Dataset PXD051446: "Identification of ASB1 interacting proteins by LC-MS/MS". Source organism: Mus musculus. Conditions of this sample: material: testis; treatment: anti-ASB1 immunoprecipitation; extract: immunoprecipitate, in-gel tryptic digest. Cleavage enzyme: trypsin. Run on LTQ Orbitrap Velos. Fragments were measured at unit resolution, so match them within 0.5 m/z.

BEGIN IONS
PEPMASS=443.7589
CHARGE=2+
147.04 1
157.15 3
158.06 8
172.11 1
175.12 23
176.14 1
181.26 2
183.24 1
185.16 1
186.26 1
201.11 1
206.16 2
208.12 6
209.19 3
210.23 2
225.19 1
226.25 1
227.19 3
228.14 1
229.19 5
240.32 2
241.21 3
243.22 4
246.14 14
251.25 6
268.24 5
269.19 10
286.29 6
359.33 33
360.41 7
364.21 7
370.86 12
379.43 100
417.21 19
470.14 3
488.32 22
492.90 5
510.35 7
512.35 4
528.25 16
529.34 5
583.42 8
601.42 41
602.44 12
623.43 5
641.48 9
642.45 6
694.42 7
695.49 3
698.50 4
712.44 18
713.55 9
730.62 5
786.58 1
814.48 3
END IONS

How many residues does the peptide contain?
7 residues.

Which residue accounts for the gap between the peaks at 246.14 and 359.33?
For a gap of 113.19, the match is leucine or isoleucine (L/I), with residue mass 113.08.

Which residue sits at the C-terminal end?
R, that is, arginine.

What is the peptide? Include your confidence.
1) ERLEIAR - 90%

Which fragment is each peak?
y1 = 175.12, y2 = 246.14, y3 = 359.33, y4 = 488.32, y5 = 601.42, y6²⁺ = 379.43, b2 = 286.29, b4 = 528.25, b5 = 641.48, b6 = 712.44, y1-H2O = 157.15, y1-NH3 = 158.06, y2-NH3 = 229.19, y5-H2O = 583.42, b2-H2O = 268.24, b2-NH3 = 269.19, b4-H2O = 510.35, b5-H2O = 623.43, b6-H2O = 694.42, y3 isotope = 360.41, b4 isotope = 529.34, y5 isotope = 602.44, b6 isotope = 713.55

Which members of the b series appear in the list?
b2, b4, b5 and b6.

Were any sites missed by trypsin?
The chain stayed uncut after R2, which makes 1.

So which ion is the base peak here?
m/z 379.43 is due to y6²⁺, that is, the last 6 residues (RLEIAR), charge 2+.

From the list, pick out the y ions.
y1, y2, y3, y4, y5 and y6.